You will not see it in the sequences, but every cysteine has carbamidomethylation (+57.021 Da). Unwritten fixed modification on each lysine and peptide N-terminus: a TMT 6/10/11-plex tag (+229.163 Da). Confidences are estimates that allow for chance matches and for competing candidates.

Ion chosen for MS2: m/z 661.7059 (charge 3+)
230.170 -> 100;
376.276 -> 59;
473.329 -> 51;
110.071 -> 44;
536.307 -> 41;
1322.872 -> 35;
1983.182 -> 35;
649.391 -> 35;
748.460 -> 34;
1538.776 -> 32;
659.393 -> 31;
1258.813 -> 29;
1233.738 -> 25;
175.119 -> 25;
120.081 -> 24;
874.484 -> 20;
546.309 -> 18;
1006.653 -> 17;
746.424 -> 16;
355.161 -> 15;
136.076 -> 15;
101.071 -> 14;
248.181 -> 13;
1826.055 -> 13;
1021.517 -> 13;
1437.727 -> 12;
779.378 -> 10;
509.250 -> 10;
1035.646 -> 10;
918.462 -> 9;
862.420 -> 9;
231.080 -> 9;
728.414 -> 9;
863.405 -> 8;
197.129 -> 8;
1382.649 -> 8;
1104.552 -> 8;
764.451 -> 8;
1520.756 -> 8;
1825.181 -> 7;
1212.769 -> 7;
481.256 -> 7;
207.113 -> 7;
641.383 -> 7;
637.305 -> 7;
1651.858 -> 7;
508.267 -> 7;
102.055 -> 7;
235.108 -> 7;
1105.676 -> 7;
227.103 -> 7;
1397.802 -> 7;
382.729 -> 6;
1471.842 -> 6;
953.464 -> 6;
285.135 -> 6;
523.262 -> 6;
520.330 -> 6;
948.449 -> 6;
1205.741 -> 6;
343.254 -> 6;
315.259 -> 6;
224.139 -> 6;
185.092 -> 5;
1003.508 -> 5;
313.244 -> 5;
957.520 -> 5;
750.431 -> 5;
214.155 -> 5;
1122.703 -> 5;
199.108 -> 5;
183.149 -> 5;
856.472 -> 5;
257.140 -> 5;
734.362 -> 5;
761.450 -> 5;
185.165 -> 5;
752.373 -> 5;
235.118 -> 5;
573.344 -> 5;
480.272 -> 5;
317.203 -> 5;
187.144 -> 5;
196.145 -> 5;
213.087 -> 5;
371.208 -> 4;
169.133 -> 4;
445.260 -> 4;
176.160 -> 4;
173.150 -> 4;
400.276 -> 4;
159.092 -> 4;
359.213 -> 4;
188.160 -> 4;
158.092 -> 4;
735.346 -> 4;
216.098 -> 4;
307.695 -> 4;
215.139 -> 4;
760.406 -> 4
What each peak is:
376.276 → y1 +K
536.307 → y2 +C
649.391 → y3 +L
748.460 → y4 +V
317.203 → b1 +S
445.260 → b2 +Q
546.309 → b3 +T
659.393 → b4 +L
746.424 → b5 +S
874.484 → b6 +Q
1021.517 → b7 +M[+15.9949]
641.383 → b4-H2O
728.414 → b5-H2O
856.472 → b6-H2O
957.520 → b7-CH4SO
1003.508 → b7-H2O
1104.552 → b8-H2O
101.071 → Imm-Q
230.170 → whole tag
First choice: SQTLSQM[+15.9949]TIVLCK
Assignment confidence: 0.99
Formula: C79[13C]8H153N19[15N]2O26S2; Precursor error: +0.6 ppm; Cleavages seen: 11 of 12; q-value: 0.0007; Protein's organism: Homo sapiens

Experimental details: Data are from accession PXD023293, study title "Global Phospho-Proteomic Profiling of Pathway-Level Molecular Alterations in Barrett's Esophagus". The sample derives from Homo sapiens. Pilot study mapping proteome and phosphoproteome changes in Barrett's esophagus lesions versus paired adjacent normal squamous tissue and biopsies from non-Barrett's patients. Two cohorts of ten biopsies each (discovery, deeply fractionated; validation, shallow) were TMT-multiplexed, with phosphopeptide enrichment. Sample details: material: esophageal biopsy; multiplexed: Barrett's esophagus, paired adjacent normal and non-Barrett's control biopsies. Cleavage enzyme: trypsin. What were the spectra measured on? Q Exactive HF-X. Processing: isotope clusters collapsed and converted to charge 1; other peaks left as measured.